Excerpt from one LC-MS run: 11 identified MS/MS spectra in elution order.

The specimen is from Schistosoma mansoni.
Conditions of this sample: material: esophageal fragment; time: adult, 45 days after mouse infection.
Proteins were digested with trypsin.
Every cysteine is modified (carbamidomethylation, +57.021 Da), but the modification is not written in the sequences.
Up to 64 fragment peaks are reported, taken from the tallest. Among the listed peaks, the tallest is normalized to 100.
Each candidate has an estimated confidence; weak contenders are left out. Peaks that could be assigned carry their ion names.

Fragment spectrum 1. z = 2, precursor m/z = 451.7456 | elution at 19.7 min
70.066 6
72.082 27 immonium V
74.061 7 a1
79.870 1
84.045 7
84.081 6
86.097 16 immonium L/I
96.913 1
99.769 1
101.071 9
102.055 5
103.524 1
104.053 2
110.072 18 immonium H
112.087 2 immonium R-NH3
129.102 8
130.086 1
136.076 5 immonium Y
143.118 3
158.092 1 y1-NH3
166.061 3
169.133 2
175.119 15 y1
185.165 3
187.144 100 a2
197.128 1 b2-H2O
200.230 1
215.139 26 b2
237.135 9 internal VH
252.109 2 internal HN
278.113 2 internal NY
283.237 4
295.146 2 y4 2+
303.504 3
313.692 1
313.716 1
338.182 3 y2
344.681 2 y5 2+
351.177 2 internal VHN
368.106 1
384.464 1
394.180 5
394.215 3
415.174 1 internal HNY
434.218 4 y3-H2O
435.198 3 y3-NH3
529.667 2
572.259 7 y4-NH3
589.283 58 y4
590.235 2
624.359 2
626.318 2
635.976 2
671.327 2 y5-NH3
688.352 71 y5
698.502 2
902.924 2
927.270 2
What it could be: {"TIVHNYR": "95%"}
Mods: none | Chemical formula: C40H63N13O11 | Order not fixed by the main ion series: T1-I2, H4-N5

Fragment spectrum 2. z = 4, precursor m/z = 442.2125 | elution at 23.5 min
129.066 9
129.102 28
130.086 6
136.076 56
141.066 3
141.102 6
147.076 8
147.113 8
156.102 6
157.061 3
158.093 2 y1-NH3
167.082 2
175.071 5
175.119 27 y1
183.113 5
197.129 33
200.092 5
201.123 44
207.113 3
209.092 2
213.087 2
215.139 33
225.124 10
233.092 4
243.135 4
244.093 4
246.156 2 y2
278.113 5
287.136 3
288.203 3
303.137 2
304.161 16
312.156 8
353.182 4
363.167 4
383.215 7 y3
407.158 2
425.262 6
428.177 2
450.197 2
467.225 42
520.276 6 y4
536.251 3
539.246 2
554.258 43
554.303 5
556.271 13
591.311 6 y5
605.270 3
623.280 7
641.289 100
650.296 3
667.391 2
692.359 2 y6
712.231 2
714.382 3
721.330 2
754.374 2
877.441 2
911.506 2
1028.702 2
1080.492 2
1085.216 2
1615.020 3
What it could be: {"KHEAFQSDMTAHHAR": "90%"}
Mods: none | Chemical formula: C74H112N26O23S | Order not fixed by the main ion series: K1-M9

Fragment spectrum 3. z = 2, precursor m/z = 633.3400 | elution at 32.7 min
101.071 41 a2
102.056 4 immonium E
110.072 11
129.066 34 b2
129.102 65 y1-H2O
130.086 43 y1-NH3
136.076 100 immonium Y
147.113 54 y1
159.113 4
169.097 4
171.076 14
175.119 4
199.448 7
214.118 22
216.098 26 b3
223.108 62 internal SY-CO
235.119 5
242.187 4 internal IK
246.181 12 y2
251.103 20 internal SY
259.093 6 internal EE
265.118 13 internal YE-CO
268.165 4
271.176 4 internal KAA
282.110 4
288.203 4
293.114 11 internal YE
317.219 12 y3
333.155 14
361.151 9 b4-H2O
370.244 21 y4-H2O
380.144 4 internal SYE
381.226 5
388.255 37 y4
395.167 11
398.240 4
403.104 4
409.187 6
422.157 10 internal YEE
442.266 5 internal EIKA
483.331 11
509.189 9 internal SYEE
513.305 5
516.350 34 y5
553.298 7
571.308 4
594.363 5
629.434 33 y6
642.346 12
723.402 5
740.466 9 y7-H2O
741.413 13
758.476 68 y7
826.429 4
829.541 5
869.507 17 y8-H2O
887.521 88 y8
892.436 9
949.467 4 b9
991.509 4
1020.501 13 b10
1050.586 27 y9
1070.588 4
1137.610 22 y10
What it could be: {"GASYEEIKAAVK": "99%"}
Mods: none | Chemical formula: C56H92N14O19 | Order not fixed by the main ion series: G1-A2

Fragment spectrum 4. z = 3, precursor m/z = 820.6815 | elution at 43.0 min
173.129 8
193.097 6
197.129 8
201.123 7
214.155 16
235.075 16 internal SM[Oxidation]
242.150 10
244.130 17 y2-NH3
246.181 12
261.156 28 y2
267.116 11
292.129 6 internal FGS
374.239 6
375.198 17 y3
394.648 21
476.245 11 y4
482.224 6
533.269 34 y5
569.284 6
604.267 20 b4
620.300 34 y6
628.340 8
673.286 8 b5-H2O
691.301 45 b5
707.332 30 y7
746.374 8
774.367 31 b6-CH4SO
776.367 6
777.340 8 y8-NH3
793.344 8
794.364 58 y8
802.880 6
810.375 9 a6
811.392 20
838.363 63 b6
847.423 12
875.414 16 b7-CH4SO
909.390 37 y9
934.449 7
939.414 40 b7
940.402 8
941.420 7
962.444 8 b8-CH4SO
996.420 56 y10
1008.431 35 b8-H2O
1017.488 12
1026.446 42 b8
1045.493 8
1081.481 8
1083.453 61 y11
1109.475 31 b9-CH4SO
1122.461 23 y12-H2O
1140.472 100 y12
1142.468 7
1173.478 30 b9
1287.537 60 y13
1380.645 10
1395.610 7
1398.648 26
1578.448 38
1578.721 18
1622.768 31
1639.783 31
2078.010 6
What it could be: {"RM[Oxidation]WNSFTSM[Oxidation]FGSSDSSSGTNNK": "99%"}
Mods: oxidation on M2 and oxidation on M9 | Chemical formula: C100H150N30O39S2 | Order not fixed by the main ion series: R1-N4, N21-K22

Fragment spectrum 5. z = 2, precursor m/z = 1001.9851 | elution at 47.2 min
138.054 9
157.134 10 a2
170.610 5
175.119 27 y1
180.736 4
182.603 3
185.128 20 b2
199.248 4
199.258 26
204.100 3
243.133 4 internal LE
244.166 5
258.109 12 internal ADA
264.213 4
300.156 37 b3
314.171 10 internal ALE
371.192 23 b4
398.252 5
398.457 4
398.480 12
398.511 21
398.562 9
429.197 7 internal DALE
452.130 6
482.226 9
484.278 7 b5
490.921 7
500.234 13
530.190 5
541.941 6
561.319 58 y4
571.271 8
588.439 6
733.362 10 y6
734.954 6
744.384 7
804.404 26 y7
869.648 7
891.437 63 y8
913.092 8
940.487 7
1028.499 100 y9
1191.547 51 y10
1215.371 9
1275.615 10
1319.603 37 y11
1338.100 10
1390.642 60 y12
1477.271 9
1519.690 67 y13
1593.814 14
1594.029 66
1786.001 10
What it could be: {"IADALEAQYHSAGDCIIR": "99%"}
Mods: only the fixed ones | Chemical formula: C85H135N25O29S | Order not fixed by the main ion series: I1-A2, G13-D14, C15-I17

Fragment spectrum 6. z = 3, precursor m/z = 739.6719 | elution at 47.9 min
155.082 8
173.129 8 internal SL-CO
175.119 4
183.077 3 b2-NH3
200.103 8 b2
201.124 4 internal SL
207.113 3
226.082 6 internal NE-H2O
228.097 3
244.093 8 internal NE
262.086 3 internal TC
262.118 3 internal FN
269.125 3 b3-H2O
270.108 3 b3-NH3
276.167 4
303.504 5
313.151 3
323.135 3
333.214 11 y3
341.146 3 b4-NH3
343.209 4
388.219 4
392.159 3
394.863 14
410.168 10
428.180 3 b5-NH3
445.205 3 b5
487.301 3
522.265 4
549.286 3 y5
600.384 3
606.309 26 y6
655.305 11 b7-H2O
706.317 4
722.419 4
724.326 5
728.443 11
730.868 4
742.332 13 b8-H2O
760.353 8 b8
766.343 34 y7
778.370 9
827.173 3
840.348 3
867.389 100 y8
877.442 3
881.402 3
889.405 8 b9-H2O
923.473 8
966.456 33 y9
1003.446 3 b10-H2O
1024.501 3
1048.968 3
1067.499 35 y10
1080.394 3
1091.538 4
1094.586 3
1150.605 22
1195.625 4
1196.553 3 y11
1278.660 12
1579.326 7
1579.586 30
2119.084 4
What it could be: {"QASASLDSFNETVTCGSESVK": "99%"}
Mods: only the fixed ones | Chemical formula: C90H145N25O38S | Order not fixed by the main ion series: Q1-A2, S3-S5, L6-S8, F9-N10, S17-E18, S19-K21

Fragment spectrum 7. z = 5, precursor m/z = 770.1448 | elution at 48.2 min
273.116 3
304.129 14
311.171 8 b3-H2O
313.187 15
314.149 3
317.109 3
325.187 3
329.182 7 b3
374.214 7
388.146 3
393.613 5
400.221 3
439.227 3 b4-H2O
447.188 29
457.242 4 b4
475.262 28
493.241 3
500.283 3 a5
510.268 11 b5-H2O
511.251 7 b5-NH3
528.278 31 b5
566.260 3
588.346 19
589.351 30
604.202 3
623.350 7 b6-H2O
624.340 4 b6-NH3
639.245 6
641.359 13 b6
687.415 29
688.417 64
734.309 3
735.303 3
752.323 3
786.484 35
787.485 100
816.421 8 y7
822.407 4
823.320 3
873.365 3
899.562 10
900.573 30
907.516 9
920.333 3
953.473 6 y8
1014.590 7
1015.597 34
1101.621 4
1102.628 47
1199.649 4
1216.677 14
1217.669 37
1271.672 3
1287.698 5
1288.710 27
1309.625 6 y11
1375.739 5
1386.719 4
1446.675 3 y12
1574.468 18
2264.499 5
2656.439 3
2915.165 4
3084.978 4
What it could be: {"NTIQAIPSFDFNDNMNDNPDHHNNQHQNANELK": "90%"}
Mods: none | Chemical formula: C160H236N52O58S | Order not fixed by the main ion series: N1-I3, P7-H21, N23-Q25, Q27-K33
Probably co-isolated: YSANSDIVVITAGAR, charge 2, m/z 768.90; its peaks: y4 374.214, y5 475.262, y6 588.346, y7 687.415, y8 786.484, y9 899.562, y10 1014.590, y11 1101.621

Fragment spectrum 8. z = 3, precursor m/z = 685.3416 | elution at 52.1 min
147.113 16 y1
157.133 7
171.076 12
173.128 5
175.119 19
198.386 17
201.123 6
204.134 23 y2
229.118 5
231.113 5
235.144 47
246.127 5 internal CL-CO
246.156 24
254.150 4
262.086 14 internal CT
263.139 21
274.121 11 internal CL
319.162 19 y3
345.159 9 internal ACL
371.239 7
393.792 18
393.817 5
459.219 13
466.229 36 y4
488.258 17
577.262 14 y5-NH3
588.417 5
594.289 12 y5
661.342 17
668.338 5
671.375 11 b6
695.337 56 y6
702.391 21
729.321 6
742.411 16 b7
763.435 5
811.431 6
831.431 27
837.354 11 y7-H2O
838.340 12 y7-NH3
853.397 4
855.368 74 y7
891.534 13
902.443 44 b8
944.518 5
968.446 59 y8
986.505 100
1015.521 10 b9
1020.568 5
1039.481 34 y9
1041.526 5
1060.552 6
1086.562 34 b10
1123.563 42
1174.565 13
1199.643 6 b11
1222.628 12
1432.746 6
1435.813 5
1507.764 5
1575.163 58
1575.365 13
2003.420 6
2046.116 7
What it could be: {"LKLNSDACLALCTQFDGK": "99%"}
Mods: only the fixed ones | Chemical formula: C87H144N24O29S2 | Order not fixed by the main ion series: L1-D6

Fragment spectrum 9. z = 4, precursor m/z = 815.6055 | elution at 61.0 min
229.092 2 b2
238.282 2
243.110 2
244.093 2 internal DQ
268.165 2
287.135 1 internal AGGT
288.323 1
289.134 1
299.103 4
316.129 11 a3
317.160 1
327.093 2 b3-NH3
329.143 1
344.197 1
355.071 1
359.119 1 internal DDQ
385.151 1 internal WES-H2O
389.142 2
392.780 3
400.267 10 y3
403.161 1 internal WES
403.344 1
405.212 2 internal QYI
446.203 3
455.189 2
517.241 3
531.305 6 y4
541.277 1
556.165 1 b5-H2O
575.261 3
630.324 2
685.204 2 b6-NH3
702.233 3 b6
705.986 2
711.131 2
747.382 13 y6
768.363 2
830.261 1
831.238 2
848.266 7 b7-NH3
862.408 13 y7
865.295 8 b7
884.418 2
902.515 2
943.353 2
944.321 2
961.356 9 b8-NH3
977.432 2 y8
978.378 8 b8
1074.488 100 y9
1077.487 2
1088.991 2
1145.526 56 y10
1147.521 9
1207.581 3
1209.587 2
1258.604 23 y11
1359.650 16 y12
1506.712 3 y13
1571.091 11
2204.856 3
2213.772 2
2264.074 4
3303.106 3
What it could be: {"NNDDDQYIWESSAGGTFTIAPDDSEMPKR": "99%"}
Mods: none | Chemical formula: C138H203N37O53S | Order not fixed by the main ion series: D3-Q6, W9-T16, S24-E25, P27-R29

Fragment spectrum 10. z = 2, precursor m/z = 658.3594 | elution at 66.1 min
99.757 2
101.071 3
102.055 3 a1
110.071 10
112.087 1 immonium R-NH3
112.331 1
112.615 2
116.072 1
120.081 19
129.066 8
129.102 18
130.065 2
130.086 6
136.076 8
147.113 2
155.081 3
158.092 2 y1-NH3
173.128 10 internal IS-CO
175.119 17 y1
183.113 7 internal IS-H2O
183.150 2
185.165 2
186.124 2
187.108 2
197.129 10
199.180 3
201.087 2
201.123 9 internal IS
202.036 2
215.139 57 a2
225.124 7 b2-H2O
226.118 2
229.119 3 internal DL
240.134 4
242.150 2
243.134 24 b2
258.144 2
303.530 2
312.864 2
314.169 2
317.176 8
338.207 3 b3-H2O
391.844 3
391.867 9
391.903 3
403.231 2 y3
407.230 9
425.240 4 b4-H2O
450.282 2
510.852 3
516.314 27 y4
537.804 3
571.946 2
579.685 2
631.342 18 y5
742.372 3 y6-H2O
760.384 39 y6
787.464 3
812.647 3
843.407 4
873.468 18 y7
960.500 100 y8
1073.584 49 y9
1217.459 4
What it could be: {"EIISIEDLVER": "99%"}
Mods: none | Chemical formula: C57H98N14O21 | Order not fixed by the main ion series: E1-I2, V9-E10

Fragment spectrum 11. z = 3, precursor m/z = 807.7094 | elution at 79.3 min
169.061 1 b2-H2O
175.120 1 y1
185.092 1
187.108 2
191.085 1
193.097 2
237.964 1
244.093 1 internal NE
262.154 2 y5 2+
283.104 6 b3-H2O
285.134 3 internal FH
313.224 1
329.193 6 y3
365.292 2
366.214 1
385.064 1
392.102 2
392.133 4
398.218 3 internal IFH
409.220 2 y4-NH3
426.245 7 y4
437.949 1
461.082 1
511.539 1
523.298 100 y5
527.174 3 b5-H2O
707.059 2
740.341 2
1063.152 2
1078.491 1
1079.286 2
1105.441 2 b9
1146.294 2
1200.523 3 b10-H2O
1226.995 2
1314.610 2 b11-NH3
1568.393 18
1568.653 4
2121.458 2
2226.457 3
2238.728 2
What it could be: {"EGNEDYIFHLLTGYMDPPPGR": "90%"}
Mods: none | Chemical formula: C109H157N27O34S | Order not fixed by the main ion series: E1-H9, L10-D16, P19-G20